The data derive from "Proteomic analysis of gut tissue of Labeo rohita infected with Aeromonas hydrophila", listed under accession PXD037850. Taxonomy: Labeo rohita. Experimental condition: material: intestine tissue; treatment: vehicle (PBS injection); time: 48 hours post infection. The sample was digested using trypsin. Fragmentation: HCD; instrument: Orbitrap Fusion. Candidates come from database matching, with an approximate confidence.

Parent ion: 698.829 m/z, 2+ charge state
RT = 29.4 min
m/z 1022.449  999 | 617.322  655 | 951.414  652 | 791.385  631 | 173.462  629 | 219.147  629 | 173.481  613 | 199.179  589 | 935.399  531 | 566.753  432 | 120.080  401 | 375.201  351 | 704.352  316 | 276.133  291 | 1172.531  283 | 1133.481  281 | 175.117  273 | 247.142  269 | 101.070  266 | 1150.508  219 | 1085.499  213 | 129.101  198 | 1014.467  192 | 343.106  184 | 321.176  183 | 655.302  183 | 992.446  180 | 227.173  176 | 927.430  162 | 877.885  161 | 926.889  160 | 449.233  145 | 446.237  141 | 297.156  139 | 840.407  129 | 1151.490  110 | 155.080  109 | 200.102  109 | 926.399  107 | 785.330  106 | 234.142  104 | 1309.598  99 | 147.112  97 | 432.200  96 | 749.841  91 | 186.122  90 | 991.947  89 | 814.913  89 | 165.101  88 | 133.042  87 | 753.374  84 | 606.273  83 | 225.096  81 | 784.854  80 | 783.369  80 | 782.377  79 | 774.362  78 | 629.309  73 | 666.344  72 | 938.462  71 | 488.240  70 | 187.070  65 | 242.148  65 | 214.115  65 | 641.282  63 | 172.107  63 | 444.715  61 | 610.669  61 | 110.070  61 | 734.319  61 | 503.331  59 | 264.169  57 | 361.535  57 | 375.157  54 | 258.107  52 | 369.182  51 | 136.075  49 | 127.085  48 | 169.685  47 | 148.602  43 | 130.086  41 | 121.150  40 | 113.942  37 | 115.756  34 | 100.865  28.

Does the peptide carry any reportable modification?
Yes, it carries carbamidomethylation on C5.

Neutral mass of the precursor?
1395.643 Da, i.e. (m/z − 1.00728) × 2.

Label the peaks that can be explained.
101.070 -> Q immonium; 120.080 -> F immonium; 129.101 -> y1-H2O; 130.086 -> y1-NH3; 133.042 -> C(cam) immonium; 147.112 -> y1; 172.107 -> QA-CO internal; 200.102 -> QA internal; 219.147 -> a2; 234.142 -> y2; 247.142 -> b2; 276.133 -> FQ internal; 297.156 -> PAQ internal; 321.176 -> y3; 375.201 -> b3; 446.237 -> b4; 449.233 -> y4; 566.753 -> y11-H2O++; 617.322 -> y6; 704.352 -> y7; 774.362 -> y8-NH3; 791.385 -> y8; 951.414 -> y9; 1022.449 -> y10; 1133.481 -> y11-NH3; 1150.508 -> y11

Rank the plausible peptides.
VFQAC[+57.0215]SSPAQSSK (confident, 99%)

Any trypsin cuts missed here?
It has none.

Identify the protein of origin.
Glypican-1 (ROHU_005484, A0A498N4S2), residues 316 to 328 (other genes whose proteins hold it: 1).